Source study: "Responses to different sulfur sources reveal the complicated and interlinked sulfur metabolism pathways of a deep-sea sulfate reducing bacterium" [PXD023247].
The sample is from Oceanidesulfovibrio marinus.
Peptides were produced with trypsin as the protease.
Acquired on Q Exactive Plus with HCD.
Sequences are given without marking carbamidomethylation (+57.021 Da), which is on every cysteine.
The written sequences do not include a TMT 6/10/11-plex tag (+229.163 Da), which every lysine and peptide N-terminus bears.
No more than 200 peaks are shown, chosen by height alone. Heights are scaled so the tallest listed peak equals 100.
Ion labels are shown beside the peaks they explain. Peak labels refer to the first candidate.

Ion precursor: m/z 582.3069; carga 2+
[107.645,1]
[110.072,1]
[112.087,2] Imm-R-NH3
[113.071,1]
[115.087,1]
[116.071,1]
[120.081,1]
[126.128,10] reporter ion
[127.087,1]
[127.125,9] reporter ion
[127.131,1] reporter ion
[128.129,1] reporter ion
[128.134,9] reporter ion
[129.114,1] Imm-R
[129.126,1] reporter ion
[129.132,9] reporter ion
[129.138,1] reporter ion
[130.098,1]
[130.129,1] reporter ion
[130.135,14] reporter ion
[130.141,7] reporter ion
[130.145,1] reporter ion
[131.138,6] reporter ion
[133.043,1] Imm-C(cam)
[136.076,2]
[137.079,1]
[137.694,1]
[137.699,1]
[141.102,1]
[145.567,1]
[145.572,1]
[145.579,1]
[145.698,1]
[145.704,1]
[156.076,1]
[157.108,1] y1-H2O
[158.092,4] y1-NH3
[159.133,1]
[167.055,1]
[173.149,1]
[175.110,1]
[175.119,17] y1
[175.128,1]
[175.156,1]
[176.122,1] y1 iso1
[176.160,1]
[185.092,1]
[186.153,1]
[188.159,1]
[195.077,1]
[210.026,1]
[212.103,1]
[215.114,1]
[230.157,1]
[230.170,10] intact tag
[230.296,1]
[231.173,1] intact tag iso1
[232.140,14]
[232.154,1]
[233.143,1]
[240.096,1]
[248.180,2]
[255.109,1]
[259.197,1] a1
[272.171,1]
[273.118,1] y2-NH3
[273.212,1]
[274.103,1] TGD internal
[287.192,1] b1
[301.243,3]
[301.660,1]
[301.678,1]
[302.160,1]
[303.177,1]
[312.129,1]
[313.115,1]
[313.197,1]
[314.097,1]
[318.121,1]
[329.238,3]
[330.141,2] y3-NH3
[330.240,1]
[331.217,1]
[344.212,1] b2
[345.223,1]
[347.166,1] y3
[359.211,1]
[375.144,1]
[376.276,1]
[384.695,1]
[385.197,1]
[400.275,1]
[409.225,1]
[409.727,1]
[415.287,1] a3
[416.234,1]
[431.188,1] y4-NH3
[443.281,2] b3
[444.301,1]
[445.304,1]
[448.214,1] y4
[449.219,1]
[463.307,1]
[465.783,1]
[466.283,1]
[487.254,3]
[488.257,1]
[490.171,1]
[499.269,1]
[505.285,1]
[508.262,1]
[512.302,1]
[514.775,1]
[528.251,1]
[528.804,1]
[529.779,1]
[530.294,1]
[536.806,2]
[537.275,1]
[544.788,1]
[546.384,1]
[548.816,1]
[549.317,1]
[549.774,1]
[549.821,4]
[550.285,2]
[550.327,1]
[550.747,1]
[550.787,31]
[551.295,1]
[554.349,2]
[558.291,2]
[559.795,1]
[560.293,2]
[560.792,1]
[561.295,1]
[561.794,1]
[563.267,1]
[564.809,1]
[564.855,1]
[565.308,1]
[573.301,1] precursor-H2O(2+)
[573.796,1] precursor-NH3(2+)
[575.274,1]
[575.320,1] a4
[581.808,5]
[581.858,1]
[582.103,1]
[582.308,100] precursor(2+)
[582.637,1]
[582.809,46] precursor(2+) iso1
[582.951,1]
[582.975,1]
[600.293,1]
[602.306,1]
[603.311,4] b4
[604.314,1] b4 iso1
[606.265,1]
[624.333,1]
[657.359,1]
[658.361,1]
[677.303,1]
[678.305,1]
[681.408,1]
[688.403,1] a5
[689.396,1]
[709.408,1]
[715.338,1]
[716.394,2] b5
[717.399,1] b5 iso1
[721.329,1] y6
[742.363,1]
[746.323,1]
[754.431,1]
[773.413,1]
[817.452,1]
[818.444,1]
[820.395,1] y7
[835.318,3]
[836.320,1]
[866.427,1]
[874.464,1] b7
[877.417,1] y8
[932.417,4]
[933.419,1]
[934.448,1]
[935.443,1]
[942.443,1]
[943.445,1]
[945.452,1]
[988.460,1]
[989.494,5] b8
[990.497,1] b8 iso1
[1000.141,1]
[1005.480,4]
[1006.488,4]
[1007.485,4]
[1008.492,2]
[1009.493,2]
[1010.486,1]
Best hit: GGVCITGDR
Confidence: 0.99
Alternatives: -
PTMs: only the fixed ones
Calculated monoisotopic mass: 1162.5967 Da
Error: +2.1 ppm
Intensity explained: 64%
Cleavages seen: 8 of 8
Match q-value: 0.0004
Peptide ends: one end was not made by the enzyme
Residues whose order the peaks leave open: none